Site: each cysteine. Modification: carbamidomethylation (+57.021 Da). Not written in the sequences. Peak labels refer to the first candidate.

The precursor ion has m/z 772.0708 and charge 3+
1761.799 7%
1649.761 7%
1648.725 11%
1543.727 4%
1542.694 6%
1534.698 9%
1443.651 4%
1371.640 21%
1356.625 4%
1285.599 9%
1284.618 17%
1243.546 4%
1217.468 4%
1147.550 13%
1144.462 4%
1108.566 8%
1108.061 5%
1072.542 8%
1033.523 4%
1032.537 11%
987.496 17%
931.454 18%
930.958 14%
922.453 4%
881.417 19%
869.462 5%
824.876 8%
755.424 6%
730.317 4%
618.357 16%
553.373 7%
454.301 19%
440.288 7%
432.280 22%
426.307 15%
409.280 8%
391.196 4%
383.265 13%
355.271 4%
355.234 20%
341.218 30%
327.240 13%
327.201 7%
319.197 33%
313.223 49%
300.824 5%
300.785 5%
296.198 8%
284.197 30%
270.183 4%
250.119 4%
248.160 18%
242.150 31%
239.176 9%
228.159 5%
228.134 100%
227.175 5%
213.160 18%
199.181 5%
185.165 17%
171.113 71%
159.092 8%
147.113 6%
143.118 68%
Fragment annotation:
147.113 → y1 +K
248.160 → y2 +T
319.197 → y3 +A
432.280 → y4 +L
618.357 → y5 +W
755.424 → y6 +H
869.462 → y7 +N
1032.537 → y8 +Y
1147.550 → y9 +D
1284.618 → y10 +H
1371.640 → y11 +S
1534.698 → y12 +Y
1648.725 → y13 +N
824.876 → y13(2+)
881.417 → y14(2+) +L
930.958 → y15(2+) +V
987.496 → y16(2+) +L
1072.542 → y18(2+) +GL
1108.061 → y19(2+) +A
171.113 → b2 +VA
228.134 → b3 +G
341.218 → b4 +L
454.301 → b5 +L
553.373 → b6 +V
922.453 → y15-NH3(2+)
143.118 → a2
313.223 → a4
426.307 → a5
185.165 → internal LV-CO
199.181 → internal LL-CO
213.160 → internal LV
227.175 → internal LL
242.150 → internal AGL
284.197 → internal GLL
327.201 → internal VLN
355.234 → internal AGLL
383.265 → internal GLLV
391.196 → internal LNY
440.288 → internal LVLN
159.092 → imm W
931.454 → y15(2+) 13C
1108.566 → y19(2+) 13C
Peptide candidates:
  VAGLLVLNYSHDYNHWLATK	0.99
PTMs: none; Monoisotopic mass: 2313.1906 Da; Share of listed intensity explained: 87%; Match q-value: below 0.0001; From protein: Carbamoyl-phosphate synthase [ammonia], mitochondrial (Cps1, P07756); Location: 128-147; Protein's organism: Rattus norvegicus

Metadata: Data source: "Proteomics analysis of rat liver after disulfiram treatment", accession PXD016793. This one is from Rattus norvegicus. The protease here was trypsin. Recorded with HCD fragmentation (instrument: Q Exactive).